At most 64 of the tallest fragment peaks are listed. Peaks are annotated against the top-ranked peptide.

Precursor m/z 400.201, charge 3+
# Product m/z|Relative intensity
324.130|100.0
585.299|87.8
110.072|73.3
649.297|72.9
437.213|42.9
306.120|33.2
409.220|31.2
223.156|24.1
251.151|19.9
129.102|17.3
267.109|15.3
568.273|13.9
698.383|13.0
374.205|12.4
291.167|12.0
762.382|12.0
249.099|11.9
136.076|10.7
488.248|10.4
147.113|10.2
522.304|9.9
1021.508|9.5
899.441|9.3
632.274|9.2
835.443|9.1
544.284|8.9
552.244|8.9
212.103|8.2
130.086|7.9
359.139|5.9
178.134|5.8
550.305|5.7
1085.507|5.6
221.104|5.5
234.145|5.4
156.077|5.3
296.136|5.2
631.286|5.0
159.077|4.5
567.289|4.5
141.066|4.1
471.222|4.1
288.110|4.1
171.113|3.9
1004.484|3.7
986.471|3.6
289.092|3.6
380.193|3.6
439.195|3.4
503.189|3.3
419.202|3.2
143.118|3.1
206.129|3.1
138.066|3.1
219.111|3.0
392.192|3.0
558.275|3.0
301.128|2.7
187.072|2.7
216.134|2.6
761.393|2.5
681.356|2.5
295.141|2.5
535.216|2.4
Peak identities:
110.072	immonium H
129.102	y1-H2O
130.086	y1-NH3
143.118	a2
147.113	y1
171.113	b2
216.134	y2-H2O
219.111	b4^2+
234.145	y2
291.167	y3
306.120	internal-GEH-H2O
324.130	internal-GEH
359.139	internal-PNM(+15.99)
374.205	y4-CH4SO
380.193	internal-EHI
409.220	a4
419.202	b4-H2O
437.213	b4
488.248	y5-CH4SO
503.189	internal-PNM(+15.99)GS
522.304	a5
535.216	y5-NH3
550.305	b5
552.244	y5
585.299	y6-CH4SO
631.286	y6-H2O
632.274	y6-NH3
649.297	y6
698.383	y7-CH4SO
761.393	b7
762.382	y7
835.443	y8-CH4SO
899.441	y8
1021.508	y10-CH4SO
1085.507	y10
Potential peptides: {"LGEHIPNM(+15.99)GSK": "99%"}
Theoretical neutral mass: 1197.5812 Da
Explained intensity: 77%
Backbone bonds with an ion: 10 of 10
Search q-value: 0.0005
Source protein: Leukotriene A-4 hydrolase isoform X1 (LOC118266432, A0A9R0EHW0)
Residues: 148-158
Neutral mass: 1197.581 Da
Order not fixed by the main ion series: none

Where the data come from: The study covers Spodoptera frugiperda and Trichoplusia ni. The sample: strain: Sf21; material: cells; extract: tryptic peptides, high pH reversed-phase prefractionated; method: MaxQuant Andromeda peak list, HCD FTMS. Digestion enzyme: trypsin. Fragment m/z values are singly charged equivalents where a charge could be assigned, and as recorded otherwise.